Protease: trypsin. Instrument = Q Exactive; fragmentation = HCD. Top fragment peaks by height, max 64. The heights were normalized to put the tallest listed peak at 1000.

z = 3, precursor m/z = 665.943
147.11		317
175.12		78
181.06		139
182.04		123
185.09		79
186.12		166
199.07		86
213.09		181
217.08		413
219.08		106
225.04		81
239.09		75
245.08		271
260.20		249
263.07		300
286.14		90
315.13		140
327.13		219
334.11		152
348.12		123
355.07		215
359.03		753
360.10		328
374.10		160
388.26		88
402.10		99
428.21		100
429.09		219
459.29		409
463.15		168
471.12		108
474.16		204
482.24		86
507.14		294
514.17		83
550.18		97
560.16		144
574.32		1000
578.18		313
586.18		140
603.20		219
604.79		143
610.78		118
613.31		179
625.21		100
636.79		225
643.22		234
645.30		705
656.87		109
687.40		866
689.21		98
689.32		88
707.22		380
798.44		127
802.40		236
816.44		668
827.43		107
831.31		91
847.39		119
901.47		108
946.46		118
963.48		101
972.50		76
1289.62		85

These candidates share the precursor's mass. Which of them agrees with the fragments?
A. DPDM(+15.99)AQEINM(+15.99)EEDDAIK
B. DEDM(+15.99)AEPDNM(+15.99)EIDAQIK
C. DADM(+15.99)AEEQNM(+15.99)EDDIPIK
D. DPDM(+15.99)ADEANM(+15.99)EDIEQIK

B. b and y ions with a match: 3 for A, 15 for B, 2 for C and 4 for D.

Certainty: 99%
Fragment ions:
574.32 y5
687.40 y6
645.30 y11^2
816.44 y7
217.08 a2
459.29 y4
707.22 b6
360.10 b3
147.11 y1
578.18 b5
263.07 int DM(+15.99)
507.14 b4
245.08 b2
260.20 y2
643.22 b6-CH4SO
636.79 y11-NH3^2
327.13 int PDN
603.20 int PDNM(+15.99)E
474.16 int PDNM(+15.99)
213.09 int PD
613.31 y11-CH4SO^2
463.15 int EDM(+15.99)A
334.11 int DM(+15.99)A
560.16 b5-H2O
315.13 int DAQ
798.44 y7-H2O
348.12 int M(+15.99)AE
946.46 y8-NH3
219.08 int M(+15.99)A
963.48 y8
428.21 int IDAQ
689.21 b6-H2O
550.18 a5
388.26 y3
482.24 y8^2
514.17 b5-CH4SO
185.09 int PD-CO